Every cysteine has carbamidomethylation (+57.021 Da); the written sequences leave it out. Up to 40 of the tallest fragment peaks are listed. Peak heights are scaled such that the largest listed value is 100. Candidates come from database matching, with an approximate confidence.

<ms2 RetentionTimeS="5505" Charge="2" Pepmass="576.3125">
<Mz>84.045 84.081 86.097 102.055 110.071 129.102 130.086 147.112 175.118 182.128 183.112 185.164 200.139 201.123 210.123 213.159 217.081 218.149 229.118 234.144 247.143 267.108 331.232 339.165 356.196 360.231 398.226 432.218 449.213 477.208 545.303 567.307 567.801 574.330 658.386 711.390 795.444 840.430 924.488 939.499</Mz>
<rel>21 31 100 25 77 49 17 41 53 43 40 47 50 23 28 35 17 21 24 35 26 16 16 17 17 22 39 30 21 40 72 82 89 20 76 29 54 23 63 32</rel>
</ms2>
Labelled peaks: 84.045 = Imm-E-H2O, 86.097 = Imm-L/I, 102.055 = Imm-E, 110.071 = Imm-H, 175.118 = y1, 200.139 = a2, 201.123 = int VE-CO, 210.123 = b2-H2O, 229.118 = int VE, 267.108 = int EH, 339.165 = b3-H2O, 398.226 = y6²⁺, 432.218 = y3, 477.208 = b4-NH3, 545.303 = y4, 567.307 = precursor-H2O²⁺, 567.801 = precursor-NH3²⁺, 658.386 = y5, 795.444 = y6, 924.488 = y7
Ranked matches:
  QVEHLIQER	confident, 99%
Elemental formula: C49H82N16O16 | Explained intensity: 63% | Cleavages seen: 6 of 8 | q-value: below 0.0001 | Protein's organism: Danio rerio | Order taken from the database: Q1-V2, Q7-E8

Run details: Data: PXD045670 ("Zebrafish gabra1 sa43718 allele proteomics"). Species sampled: Danio rerio. Experimental condition: material: whole brain homogenate. The protease here was trypsin. MS instrument: Q Exactive.